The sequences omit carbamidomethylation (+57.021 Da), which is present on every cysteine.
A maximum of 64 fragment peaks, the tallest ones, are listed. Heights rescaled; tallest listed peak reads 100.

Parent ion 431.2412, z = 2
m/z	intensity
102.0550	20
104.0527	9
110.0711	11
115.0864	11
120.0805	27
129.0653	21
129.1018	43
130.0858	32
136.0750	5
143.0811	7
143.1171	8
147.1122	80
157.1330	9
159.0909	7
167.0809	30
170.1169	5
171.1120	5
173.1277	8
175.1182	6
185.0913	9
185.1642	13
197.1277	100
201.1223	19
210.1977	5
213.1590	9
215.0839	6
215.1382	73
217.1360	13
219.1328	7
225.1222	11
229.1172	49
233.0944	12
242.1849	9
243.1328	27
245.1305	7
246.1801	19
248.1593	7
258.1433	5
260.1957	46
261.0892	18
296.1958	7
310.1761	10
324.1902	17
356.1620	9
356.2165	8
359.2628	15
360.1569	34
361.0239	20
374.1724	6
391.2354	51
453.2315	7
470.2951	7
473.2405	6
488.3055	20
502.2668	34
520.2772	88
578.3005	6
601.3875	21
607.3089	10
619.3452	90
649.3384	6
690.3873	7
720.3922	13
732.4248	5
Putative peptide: EIVEMLK
Confidence: 0.80
Also possible: ELVEMIK, 0.15
Ions assigned for the first candidate:
a1	102.0550
Imm-M	104.0527
y1-H2O	129.1018
y1-NH3	130.0858
y1	147.1122
internal IV-CO	185.1642
internal VE-CO	201.1223
internal IV	213.1590
a2	215.1382
internal ML-CO	217.1360
b2-H2O	225.1222
internal VE	229.1172
internal EM-CO	233.0944
y2-H2O	242.1849
b2	243.1328
internal ML	245.1305
y2	260.1957
internal EM	261.0892
y5++	310.1761
b3-H2O	324.1902
internal EML-H2O	356.1620
internal VEM	360.1569
internal EML	374.1724
y3	391.2354
b4-H2O	453.2315
internal IVEM	473.2405
y4-H2O	502.2668
y4	520.2772
y5	619.3452
y6	732.4248

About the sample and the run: Source species: Actinia fragacea. Sample conditions: extract: SDT buffer protein extract, trypsin digest. Proteins were proteolysed with trypsin. Mass spectrometer used: Q Exactive HF.